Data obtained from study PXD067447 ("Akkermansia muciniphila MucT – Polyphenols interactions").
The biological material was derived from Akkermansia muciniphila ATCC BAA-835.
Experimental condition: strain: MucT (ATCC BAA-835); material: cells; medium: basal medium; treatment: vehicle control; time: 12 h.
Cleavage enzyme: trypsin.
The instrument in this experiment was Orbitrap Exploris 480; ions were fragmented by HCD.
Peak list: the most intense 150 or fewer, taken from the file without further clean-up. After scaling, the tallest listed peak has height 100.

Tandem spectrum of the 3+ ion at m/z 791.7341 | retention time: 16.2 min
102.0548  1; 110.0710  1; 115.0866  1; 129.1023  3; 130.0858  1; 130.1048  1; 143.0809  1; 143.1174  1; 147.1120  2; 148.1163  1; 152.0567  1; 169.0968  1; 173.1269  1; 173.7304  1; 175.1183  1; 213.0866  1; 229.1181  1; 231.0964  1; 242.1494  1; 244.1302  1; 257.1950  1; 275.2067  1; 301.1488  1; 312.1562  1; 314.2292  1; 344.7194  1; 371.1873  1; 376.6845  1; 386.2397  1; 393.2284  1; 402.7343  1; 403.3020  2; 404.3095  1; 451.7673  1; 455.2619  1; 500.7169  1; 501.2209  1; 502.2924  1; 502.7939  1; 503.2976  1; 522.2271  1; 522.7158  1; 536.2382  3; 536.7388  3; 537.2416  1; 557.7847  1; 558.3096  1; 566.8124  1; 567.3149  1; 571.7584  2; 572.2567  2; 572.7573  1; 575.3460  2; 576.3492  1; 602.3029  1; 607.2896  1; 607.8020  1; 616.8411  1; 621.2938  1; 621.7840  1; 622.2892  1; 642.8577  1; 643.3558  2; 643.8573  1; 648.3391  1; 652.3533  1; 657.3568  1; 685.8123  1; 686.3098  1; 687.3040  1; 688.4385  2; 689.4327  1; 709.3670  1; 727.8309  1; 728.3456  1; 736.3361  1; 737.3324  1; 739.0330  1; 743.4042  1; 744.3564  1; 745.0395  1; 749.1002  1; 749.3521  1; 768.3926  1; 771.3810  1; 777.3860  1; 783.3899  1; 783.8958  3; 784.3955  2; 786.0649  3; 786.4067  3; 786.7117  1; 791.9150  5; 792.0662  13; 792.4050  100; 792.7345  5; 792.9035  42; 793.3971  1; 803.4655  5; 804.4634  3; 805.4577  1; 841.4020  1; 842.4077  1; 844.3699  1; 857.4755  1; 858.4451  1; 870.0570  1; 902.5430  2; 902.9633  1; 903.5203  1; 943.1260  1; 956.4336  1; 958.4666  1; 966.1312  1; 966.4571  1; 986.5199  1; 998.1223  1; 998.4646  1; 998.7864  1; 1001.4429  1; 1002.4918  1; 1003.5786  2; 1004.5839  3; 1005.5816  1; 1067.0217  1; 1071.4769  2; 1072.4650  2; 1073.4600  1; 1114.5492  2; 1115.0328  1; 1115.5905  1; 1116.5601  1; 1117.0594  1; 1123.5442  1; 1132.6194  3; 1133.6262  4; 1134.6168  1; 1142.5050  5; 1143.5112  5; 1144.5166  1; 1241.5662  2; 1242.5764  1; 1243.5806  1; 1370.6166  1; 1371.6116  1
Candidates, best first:
  AAVEQRGEDDAVETVDLGDKKK [99%]
Modified residues: none
Molecular formula: C98H165N29O39
Mass error: -0.6 ppm
Share of listed intensity explained: 29%
Bond coverage: 16 of 21
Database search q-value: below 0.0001
Protein match: Peptidoglycan glycosyltransferase (Amuc_0514, B2UNY2)
Residues: 44-65
Explained peaks: 102.0548 immonium E, 115.0866 a2, 129.1023 y1-H2O, 130.0858 y1-NH3, 130.1048 y1-H2O M+1, 143.0809 b2, 147.1120 y1, 148.1163 y1 M+1, 213.0866 internal ET-H2O, 229.1181 internal VE, 231.0964 internal ET, 242.1494 b3, 244.1302 internal DK, 257.1950 y2-H2O, 275.2067 y2, 301.1488 internal GDK, 344.7194 y6^2, 371.1873 b4, 393.2284 y7-H2O^2, 403.3020 y3, 404.3095 y3 M+1, 451.7673 y8^2, 502.2924 y9^2, 502.7939 y9^2 M+1, 503.2976 y9^2 M+2, 536.2382 b10^2, 536.7388 b10^2 M+1, 537.2416 b10^2 M+2, 566.8124 y10^2, 567.3149 y10^2 M+1, 571.7584 b11^2, 572.2567 b11^2 M+1, 572.7573 b11^2 M+2, 575.3460 y5, 576.3492 y5 M+1, 621.2938 b12^2, 642.8577 y12-H2O^2, 643.3558 y12-NH3^2, 643.8573 y12-NH3^2 M+1, 685.8123 b13^2, 686.3098 b13^2 M+1, 688.4385 y6, 727.8309 b14-NH3^2, 736.3361 b14^2, 786.0649 p-NH3^3, 803.4655 y7, 804.4634 y7 M+1, 841.4020 b8, 842.4077 b8 M+1, 902.5430 y8, 956.4336 b9, 1003.5786 y9, 1004.5839 y9 M+1, 1005.5816 y9 M+2, 1071.4769 b10, 1115.5905 y10-NH3, 1132.6194 y10, 1133.6262 y10 M+1, 1142.5050 b11, 1143.5112 b11 M+1, 1144.5166 b11 M+2, 1241.5662 b12, 1242.5764 b12 M+1, 1243.5806 b12 M+2, 1370.6166 b13, 1371.6116 b13 M+1